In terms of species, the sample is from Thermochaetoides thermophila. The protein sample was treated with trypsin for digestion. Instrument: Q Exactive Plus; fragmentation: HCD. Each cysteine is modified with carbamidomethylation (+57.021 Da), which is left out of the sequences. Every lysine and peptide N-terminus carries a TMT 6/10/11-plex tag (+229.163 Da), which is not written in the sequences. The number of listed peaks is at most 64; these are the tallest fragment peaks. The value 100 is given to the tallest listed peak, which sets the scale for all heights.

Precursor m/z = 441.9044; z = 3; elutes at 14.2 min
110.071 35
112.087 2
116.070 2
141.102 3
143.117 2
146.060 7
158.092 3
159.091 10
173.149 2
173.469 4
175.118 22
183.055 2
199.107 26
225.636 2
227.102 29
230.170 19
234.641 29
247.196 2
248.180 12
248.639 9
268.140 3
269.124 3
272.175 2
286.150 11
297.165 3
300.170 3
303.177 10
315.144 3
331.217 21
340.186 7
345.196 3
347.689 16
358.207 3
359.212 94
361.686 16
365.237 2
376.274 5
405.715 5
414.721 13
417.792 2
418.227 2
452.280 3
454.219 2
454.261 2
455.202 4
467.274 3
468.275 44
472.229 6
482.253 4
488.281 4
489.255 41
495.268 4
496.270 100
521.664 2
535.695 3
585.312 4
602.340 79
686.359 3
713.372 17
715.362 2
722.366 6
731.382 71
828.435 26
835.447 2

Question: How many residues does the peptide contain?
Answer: Length: 8 residues.

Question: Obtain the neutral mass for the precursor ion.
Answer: 1322.691 Da [(m/z − 1.00728) × 3].

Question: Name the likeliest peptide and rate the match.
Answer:
1. EHPELWQR: 0.99

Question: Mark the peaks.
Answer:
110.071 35 imm. H
112.087 2 imm. R-NH3
116.070 2 ?
141.102 3 ?
143.117 2 ?
146.060 7 ?
158.092 3 y1-NH3
159.091 10 imm. W
173.149 2 ?
173.469 4 ?
175.118 22 y1
183.055 2 ?
199.107 26 internal PE-CO
225.636 2 ?
227.102 29 internal PE
230.170 19 tag ion
234.641 29 ?
247.196 2 ?
248.180 12 ?
248.639 9 b2 2+
268.140 3 ?
269.124 3 ?
272.175 2 internal LW-CO
286.150 11 y2-NH3
297.165 3 b3 2+
300.170 3 internal LW
303.177 10 y2
315.144 3 internal WQ
331.217 21 a1
340.186 7 internal PEL
345.196 3 ?
347.689 16 ?
358.207 3 ?
359.212 94 b1
361.686 16 b4 2+
365.237 2 ?
376.274 5 ?
405.715 5 y6-H2O 2+
414.721 13 y6 2+
417.792 2 ?
418.227 2 b5 2+
452.280 3 ?
454.219 2 ?
454.261 2 ?
455.202 4 ?
467.274 3 ?
468.275 44 a2
472.229 6 y3-NH3
482.253 4 ?
488.281 4 ?
489.255 41 y3
495.268 4 ?
496.270 100 b2
521.664 2 ?
535.695 3 ?
585.312 4 y4-NH3
602.340 79 y4
686.359 3 ?
713.372 17 y5-H2O
715.362 2 ?
722.366 6 b4
731.382 71 y5
828.435 26 y6
835.447 2 b5

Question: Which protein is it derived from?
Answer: tRNA ligase (CTHT_0034810, G0S6G2, Chaetomium thermophilum), residues 713 to 720.

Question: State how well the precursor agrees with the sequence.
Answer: From the calculated m/z, 441.9051, an error of -1.5 ppm follows.

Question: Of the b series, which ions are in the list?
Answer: b1, b2, b3, b4 and b5.